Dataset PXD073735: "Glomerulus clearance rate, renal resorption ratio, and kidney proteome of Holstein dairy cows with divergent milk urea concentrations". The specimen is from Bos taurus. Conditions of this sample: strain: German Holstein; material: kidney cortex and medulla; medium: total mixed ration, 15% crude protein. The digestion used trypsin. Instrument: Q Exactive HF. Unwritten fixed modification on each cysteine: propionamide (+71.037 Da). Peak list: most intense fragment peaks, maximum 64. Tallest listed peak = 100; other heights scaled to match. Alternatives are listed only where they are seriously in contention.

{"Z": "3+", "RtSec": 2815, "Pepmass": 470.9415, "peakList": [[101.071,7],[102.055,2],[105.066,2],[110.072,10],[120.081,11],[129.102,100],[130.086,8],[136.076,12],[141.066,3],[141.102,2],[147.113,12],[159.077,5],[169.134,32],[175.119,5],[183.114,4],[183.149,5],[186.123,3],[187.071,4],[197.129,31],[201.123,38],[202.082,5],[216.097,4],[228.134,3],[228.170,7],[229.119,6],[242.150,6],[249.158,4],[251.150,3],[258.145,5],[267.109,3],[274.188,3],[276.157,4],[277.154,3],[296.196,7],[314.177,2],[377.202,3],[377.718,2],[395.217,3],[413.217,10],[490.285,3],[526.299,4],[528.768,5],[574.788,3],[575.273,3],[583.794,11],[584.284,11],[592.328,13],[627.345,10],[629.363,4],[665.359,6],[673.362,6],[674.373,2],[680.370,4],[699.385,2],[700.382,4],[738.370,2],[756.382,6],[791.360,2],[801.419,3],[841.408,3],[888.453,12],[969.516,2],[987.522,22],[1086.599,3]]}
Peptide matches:
1) VKPVVSQFLHEK	firm, 99%
Chemical formula: C66H107N17O17 | Share of listed intensity explained: 47% | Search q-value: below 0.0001 | Taxon: Bos taurus | Measured neutral mass: 1409.803 Da
Labelled peaks:
y1-H2O	129.102
y8	987.522
y10^2	592.328
y1	147.113
y7	888.453
immonium F	120.081
y3	413.217
immonium H	110.072
y1-NH3	130.086
immonium Q	101.071
int(PVV)	296.196
b2	228.170
y5	673.362
y2-H2O	258.145
y4	526.299
y2	276.157
y9	1086.599
y6	801.419
y10^3	395.217
immonium E	102.055
y8-H2O	969.516